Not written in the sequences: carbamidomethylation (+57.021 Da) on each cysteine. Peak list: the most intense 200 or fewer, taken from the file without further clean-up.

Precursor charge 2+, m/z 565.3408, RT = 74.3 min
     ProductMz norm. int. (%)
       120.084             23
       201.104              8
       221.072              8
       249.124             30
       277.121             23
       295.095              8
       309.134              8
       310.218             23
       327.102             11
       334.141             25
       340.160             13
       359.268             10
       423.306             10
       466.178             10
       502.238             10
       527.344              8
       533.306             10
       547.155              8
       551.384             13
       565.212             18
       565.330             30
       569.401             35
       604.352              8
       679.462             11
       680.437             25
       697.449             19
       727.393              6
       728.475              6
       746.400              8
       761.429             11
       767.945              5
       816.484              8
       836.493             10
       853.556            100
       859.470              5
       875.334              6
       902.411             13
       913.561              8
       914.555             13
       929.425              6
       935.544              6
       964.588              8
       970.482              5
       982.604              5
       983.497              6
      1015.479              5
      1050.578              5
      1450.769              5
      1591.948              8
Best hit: FEGVQPLVLK (0.99)
PTMs: none; Formula: C54H88N12O14; Calculated mass: 1128.6543 Da; Error: +11.3 ppm; Intensity explained: 46%; Bond coverage: 6 of 9; Neutral mass: 1128.667 Da; Residues whose order the peaks leave open: P6-L7, V8-K10
Interpreted peaks: 120.084 is imm. F, 249.124 is a_2, 277.121 is b_2, 334.141 is b_3, 359.268 is y_3, 569.401 is y_5, 680.437 is y_6-17, 697.449 is y_6, 853.556 is y_8, 964.588 is y_9-18, 982.604 is y_9

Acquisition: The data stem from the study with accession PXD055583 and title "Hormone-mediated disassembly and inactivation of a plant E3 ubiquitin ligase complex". The sample comes from Arabidopsis thaliana. The study asks how the hormone abscisic acid (ABA) stabilizes its receptor PYL8 by affecting the assembly of CRL4-CDDD E3 ubiquitin ligase complexes and their association with the COP9 signalosome (CSN) in Arabidopsis. Proteomic analysis was used to identify proteins associated with these complexes. The protein sample was treated with trypsin for digestion. Instrument of acquisition: TripleTOF 5600.